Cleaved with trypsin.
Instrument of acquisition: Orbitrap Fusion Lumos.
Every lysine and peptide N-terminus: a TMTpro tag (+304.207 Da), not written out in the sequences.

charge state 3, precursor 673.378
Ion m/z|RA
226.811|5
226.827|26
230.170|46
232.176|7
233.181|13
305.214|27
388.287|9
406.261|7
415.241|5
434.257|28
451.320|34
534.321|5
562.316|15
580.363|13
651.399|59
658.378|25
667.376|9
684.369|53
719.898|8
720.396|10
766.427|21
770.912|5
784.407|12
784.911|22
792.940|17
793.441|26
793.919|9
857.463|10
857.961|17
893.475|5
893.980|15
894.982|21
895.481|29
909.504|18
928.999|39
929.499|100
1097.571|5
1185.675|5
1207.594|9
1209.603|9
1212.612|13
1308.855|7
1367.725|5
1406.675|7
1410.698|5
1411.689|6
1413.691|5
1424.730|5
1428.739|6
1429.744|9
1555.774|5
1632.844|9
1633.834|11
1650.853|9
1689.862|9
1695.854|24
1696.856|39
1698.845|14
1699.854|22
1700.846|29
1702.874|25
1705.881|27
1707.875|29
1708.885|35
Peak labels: 451.32 is y1 +K, 580.36 is y2 +E, 651.40 is y3 +A, 766.43 is y4 +D, 792.94 is y9²⁺, 434.26 is b1 +E, 562.32 is b3 +GA, 1367.73 is b7, 684.37 is b7²⁺, 784.41 is b9²⁺ +AE, 720.40 is y7-NH3²⁺, 406.26 is a1, 534.32 is a3, 667.38 is precursor-H2O³⁺, 305.21 is whole tag, 784.91 is b9²⁺ iso1, 793.44 is y9²⁺ iso1
Sequence: EGAT[Formyl]KEDAEK
Confidence: high
Chemical formula: C68[13C]21H147N15[15N]6O30
Bond coverage: 6 of 9
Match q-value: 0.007
Taxon: Bdellovibrio bacteriovorus
Precursor neutral mass: 2017.112 Da
Stretches of unproven order: G2-A3, T4-E6